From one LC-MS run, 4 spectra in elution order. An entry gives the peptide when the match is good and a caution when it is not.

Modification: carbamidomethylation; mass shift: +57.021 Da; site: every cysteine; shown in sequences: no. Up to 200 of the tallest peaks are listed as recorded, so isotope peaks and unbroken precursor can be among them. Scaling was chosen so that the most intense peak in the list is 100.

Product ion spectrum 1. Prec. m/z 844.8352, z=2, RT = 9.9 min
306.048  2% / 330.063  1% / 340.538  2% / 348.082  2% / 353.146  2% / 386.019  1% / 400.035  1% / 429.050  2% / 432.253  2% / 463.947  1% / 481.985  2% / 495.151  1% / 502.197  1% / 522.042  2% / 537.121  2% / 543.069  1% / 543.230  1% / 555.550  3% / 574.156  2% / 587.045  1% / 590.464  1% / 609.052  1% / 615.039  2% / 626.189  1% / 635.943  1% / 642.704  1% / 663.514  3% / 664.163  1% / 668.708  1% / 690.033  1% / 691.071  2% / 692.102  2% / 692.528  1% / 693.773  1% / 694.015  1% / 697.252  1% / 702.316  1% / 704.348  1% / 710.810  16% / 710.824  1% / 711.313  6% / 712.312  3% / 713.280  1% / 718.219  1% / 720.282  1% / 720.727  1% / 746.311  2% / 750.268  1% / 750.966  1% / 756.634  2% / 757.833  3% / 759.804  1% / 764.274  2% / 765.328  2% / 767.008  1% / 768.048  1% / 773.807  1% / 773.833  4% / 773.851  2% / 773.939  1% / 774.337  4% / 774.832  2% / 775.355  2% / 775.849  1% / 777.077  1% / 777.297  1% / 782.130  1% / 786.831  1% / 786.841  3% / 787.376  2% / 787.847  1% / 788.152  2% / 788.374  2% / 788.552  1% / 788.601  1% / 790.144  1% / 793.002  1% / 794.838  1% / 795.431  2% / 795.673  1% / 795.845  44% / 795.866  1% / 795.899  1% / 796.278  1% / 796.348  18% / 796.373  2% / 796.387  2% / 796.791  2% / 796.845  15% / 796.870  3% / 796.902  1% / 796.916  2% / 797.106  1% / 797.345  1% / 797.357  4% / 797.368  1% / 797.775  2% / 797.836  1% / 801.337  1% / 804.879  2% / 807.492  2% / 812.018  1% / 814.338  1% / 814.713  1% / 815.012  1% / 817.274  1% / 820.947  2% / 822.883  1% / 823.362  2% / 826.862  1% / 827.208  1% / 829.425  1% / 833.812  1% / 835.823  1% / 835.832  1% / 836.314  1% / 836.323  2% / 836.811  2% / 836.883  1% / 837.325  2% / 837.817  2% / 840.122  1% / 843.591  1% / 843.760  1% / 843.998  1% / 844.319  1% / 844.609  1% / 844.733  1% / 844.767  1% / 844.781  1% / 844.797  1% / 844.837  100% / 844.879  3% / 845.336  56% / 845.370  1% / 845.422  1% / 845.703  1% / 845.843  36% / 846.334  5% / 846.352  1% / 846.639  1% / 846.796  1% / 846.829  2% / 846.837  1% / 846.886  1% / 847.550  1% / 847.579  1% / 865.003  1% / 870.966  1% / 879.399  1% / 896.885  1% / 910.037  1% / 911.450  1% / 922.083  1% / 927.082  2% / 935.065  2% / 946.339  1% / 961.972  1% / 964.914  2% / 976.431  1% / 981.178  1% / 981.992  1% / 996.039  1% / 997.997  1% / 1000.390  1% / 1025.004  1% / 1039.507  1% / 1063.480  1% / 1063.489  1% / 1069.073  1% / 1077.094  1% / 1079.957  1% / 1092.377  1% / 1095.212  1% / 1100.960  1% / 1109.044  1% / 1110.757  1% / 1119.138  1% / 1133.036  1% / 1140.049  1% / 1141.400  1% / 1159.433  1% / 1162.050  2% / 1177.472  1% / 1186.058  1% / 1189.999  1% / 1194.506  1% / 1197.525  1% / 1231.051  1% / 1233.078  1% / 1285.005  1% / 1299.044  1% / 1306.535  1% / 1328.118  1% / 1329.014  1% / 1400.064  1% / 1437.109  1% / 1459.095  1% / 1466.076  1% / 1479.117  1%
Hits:
1. TS(+79.97)PEMSNSNNDERK: moderate, 75%
2. T(+79.97)SPEMSNSNNDERK: very low, 15%
The peaks do not settle the modification site.
Identified fragments for the first candidate: 432.253: y3, 775.355: y6, 976.431: y8, 1063.480: y9, 1194.506: y10, 710.810: y12++, 495.151: b4, 626.189: b5, 1177.472: y10-NH3, 1306.535: y11-NH3, 1159.433: b11-H3PO4, 795.845: prec-H3PO4++, 835.823: prec-H2O++, 836.323: prec-NH3++, 711.313: y12++ 13C

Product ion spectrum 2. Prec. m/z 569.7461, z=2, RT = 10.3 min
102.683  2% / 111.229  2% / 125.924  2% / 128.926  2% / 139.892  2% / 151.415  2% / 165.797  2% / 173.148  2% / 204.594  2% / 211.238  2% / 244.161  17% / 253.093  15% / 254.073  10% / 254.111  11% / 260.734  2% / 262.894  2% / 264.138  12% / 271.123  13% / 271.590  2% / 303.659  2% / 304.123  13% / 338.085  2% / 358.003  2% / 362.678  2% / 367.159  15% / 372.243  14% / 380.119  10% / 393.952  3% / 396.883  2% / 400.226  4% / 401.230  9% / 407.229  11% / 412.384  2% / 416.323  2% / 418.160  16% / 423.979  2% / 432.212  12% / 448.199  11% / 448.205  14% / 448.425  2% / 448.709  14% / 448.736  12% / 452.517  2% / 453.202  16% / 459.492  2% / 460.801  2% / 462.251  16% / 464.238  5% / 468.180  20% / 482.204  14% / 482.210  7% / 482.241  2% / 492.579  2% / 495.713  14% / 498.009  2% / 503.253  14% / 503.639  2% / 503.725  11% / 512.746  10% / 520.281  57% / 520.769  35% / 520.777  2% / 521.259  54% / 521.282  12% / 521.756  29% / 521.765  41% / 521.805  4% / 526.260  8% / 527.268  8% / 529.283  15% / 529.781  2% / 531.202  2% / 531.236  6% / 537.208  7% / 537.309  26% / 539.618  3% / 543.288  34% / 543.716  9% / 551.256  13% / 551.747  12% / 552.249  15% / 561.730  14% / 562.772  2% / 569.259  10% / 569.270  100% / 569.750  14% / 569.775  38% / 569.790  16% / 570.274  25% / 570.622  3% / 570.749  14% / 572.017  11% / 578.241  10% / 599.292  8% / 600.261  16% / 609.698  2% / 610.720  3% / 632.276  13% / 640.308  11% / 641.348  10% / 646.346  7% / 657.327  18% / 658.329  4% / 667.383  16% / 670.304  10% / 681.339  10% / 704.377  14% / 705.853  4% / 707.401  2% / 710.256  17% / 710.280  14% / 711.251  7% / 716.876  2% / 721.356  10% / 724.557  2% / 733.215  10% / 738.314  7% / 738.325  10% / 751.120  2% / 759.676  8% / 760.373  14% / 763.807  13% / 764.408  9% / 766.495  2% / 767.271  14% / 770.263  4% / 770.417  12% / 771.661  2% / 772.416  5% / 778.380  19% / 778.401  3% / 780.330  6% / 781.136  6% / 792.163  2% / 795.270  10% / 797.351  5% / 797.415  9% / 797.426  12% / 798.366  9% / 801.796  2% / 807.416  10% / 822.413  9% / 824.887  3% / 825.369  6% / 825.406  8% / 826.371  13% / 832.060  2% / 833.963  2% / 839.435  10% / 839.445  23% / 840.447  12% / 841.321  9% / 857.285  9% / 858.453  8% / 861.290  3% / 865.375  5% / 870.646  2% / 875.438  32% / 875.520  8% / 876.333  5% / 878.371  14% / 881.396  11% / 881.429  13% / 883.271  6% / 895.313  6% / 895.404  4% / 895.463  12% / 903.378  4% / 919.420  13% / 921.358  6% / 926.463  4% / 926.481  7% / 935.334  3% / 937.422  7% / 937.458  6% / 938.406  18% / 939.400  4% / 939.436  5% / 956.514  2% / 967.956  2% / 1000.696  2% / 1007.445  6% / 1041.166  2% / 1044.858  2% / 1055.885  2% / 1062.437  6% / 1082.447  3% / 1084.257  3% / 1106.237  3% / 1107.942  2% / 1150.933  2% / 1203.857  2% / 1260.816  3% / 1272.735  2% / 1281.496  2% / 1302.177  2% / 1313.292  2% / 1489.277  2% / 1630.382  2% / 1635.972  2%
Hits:
1. SNS(+79.97)LNNGQPK: low, 60%
2. S(+79.97)NSLNNGQPK: very low, 35%
The peaks do not settle the modification site.
Identified fragments for the first candidate: 244.161: y2, 543.288: y5, 657.327: y6, 770.417: y7, 937.422: y8, 710.256: b6, 767.271: b7, 895.313: b8, 526.260: y5-NH3, 640.308: y6-NH3, 839.435: y8-H3PO4, 919.420: y8-H2O, 797.351: b8-H3PO4, 520.769: prec-H3PO4++, 569.750: prec++, 658.329: y6 13C

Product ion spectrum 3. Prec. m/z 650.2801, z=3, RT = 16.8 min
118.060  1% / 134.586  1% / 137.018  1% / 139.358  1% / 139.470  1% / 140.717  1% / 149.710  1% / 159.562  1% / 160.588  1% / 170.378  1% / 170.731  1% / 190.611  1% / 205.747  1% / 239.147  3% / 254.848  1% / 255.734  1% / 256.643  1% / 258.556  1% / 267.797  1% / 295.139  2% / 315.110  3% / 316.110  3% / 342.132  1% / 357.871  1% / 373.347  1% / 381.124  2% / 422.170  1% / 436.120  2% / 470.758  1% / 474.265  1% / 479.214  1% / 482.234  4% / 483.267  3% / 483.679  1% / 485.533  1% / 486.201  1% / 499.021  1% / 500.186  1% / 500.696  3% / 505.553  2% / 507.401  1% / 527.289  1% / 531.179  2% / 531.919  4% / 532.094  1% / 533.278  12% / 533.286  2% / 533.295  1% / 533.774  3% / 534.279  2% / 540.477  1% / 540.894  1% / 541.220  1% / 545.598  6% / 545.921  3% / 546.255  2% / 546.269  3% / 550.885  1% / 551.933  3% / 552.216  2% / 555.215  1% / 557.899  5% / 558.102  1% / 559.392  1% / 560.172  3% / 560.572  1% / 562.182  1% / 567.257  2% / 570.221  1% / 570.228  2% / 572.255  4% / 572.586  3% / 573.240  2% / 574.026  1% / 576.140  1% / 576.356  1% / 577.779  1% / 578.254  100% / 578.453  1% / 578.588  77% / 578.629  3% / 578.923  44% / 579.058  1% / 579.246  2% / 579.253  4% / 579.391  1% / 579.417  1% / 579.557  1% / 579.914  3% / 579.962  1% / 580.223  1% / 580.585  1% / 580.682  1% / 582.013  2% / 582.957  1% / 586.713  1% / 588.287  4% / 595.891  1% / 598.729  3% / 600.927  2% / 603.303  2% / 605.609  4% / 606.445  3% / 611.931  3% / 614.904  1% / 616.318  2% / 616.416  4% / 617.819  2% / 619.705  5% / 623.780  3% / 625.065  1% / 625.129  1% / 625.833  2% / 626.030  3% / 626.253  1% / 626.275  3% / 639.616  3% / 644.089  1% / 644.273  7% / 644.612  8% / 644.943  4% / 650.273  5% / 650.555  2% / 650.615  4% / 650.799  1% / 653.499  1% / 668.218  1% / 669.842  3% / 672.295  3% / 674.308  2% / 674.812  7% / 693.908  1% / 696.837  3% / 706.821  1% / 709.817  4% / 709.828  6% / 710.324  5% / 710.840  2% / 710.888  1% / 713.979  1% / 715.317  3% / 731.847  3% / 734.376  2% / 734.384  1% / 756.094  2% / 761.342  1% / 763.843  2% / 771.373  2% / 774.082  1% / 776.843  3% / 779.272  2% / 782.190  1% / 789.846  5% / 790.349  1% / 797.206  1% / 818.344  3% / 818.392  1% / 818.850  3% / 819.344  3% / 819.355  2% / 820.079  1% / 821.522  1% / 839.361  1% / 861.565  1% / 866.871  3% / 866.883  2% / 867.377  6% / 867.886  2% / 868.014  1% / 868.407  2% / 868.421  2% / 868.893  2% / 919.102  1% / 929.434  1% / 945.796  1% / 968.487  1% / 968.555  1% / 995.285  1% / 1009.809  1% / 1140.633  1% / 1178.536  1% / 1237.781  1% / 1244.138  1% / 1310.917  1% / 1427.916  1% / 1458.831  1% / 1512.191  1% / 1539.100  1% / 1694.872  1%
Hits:
1. DTPGCATT(+79.97)PPHSQASSVR: moderate, 80%
2. DTPGCAT(+79.97)TPPHSQASSVR: very low, 5%
The peaks do not settle the modification site.
Identified fragments for the first candidate: 734.376: y7, 968.487: y9, 533.278: y10++, 623.780: y11++, 674.308: y12++, 709.828: y13++, 789.846: y14++, 818.344: y15++, 866.883: y16++, 578.254: y16+++, 531.179: b5, 868.407: y17-H3PO4++, 644.273: prec-H2O+++, 533.774: y10++ 13C, 534.279: y10++ 13C2, 578.588: y16+++ 13C, 578.923: y16+++ 13C2, 579.253: y16+++ 13C3, 644.612: prec-H2O+++ 13C, 644.943: prec-H2O+++ 13C2, 710.324: y13++ 13C, 790.349: y14++ 13C, 818.850: y15++ 13C, 819.344: y15++ 13C2, 819.355: y15++ 13C2

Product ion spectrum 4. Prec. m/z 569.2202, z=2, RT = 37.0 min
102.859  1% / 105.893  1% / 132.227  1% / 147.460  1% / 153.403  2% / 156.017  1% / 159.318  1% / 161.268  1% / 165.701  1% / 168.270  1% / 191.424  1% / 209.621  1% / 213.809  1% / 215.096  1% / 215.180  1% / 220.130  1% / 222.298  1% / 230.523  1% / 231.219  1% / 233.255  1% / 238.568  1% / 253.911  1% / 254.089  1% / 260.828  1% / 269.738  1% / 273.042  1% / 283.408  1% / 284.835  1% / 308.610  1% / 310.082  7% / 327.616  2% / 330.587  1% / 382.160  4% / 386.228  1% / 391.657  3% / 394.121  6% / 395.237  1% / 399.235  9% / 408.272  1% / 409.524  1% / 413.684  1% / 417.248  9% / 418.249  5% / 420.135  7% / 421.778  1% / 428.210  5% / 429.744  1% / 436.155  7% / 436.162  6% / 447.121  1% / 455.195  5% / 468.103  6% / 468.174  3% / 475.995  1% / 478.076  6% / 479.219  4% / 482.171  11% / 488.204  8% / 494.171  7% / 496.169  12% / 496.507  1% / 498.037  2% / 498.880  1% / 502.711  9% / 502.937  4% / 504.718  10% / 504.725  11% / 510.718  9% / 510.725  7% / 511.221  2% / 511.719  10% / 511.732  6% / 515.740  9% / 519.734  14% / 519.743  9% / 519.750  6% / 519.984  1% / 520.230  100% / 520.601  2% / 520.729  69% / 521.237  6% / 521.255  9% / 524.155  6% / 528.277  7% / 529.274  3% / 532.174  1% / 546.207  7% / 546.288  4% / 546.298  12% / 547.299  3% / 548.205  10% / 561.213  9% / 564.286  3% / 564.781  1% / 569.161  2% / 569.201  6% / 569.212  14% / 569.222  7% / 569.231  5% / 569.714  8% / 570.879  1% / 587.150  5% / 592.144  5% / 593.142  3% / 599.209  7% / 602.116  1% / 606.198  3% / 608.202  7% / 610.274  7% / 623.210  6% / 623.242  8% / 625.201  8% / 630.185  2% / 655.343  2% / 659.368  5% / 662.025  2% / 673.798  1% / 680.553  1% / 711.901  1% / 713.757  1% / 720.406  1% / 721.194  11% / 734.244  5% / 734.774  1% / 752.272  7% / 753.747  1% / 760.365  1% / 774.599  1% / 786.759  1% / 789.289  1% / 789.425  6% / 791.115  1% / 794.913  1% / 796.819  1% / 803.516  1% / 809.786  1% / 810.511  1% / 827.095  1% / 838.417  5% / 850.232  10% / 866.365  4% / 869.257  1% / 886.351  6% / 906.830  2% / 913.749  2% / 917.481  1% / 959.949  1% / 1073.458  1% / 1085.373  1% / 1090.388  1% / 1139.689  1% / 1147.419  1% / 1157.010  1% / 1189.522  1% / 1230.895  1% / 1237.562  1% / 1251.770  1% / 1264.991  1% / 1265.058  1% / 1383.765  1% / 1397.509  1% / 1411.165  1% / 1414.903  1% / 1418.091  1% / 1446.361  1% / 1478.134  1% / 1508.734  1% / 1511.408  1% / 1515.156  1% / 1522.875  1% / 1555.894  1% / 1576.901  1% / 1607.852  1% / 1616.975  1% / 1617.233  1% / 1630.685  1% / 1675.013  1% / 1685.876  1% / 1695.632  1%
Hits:
1. RTS(+79.97)S(+79.97)EELR: low, 45%
2. RT(+79.97)SS(+79.97)EELR: very low, 25%
3. RT(+79.97)S(+79.97)SEELR: very low, 15%
The peaks do not settle the modification site.
Identified fragments for the first candidate: 417.248: y3, 546.288: y4, 592.144: b4, 721.194: b5, 850.232: b6, 482.171: b7++, 399.235: y3-H2O, 528.277: y4-H2O, 391.657: y6-H3PO4++, 494.171: b4-H3PO4, 623.210: b5-H3PO4, 752.272: b6-H3PO4, 520.230: prec-H3PO4++, 569.222: prec++, 418.249: y3 13C, 520.729: prec-H3PO4++ 13C

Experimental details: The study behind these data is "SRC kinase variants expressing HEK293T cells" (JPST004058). This one is from Homo sapiens. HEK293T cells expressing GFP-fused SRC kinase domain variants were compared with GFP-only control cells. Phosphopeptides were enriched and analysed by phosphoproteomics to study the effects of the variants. Experimental condition: strain: HEK293T; material: cell lysate; extract: TiO2 phosphopeptide enrichment; genotype: GFP only (control). Protease for the digest: trypsin.